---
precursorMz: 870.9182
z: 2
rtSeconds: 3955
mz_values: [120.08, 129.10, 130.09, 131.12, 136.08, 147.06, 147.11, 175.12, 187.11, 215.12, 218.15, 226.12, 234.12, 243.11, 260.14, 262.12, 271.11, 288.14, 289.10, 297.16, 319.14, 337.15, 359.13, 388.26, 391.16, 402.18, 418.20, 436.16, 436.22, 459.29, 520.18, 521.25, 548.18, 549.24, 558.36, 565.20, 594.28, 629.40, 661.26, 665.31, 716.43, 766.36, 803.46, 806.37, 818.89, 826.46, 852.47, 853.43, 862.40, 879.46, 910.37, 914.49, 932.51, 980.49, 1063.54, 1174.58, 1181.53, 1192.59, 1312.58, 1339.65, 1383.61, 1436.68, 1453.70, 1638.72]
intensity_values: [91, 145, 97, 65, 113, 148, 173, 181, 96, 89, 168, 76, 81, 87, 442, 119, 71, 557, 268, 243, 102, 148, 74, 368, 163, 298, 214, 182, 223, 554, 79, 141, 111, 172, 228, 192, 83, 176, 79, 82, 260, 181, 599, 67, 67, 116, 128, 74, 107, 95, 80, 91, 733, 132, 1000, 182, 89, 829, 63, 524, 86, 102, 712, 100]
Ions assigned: y1 +K = 147.11 | y2 +A = 218.15 | y4 +GL = 388.26 | y5 +A = 459.29 | y6 +V = 558.36 | y7 +A = 629.40 | y8 +S = 716.43 | y9 +S = 803.46 | y10 +E = 932.51 | y11 +M = 1063.54 | y12 +E = 1192.59 | y13 +F = 1339.65 | y14 +N = 1453.70 | b2 +IC[+71.0371] = 288.14 | b3 +N = 402.18 | y1-H2O = 129.10 | y1-NH3 = 130.09 | y10-H2O = 914.49 | y12-H2O = 1174.58 | y14-NH3 = 1436.68 | b5-NH3 = 661.26 | a2 = 260.14 | precursor-NH3²⁺ = 862.40 | int. NF-CO = 234.12 | int. NF = 262.12 | int. C[+71.0371]N = 289.10 | int. C[+71.0371]NF = 436.16 | int. C[+71.0371]NFE = 565.20 | imm(F) = 120.08
What it could be:
1) IC[+71.0371]NFEMESSAVAGLAK | more likely than not
Precursor neutral mass: 1739.822 Da

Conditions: This sample is of Segatella baroniae B14 origin. Recorded for this sample: strain: B14; material: cells; medium: M2-B. Proteolysis: trypsin. Acquired on Q Exactive HF with HCD.